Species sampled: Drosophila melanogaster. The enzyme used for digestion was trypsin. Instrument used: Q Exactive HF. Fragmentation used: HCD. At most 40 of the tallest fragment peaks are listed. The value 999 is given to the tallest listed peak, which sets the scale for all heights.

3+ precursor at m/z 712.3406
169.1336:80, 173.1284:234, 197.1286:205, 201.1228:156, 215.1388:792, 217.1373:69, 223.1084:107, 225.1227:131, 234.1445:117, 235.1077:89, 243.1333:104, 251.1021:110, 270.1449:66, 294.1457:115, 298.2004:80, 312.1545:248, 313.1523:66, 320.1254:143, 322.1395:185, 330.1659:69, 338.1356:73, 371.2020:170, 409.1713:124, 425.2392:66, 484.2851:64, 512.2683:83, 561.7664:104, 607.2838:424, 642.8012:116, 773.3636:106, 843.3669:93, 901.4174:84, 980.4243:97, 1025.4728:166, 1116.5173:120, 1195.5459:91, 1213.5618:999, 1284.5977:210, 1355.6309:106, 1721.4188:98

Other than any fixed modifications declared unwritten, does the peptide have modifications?
Yes, as follows: carbamidomethylation on C14.

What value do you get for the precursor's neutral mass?
Result 2134.000 Da; calc: (m/z − 1.00728) × 3.

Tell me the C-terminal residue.
Lysine [K].

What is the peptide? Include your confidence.
EISLSSYAAPSQQC(cam)EIHSK [confident, 99%]

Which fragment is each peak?
1213.5618 (y10) | 215.1388 (a2) | 607.2838 (y10++) | 312.1545 (b3-H2O) | 173.1284 (internal-IS-CO) | 1284.5977 (y11) | 322.1395 (internal-SYA) | 371.2020 (y3) | 201.1228 (internal-IS) | 320.1254 (internal-SSY-H2O) | 225.1227 (b2-H2O) | 409.1713 (internal-SSYA) | 1116.5173 (y9) | 234.1445 (y2) | 642.8012 (y11++) | 251.1021 (internal-SY) | 223.1084 (internal-SY-CO) | 773.3636 (y6) | 1355.6309 (y12) | 243.1333 (b2) | 1195.5459 (y10-H2O) | 235.1077 (internal-YA) | 901.4174 (y7) | 512.2683 (b5-H2O) | 338.1356 (internal-SSY) | 330.1659 (b3) | 313.1523 (internal-PSQ) | 425.2392 (b4-H2O) | 484.2851 (y4)

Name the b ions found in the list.
b2 and b3.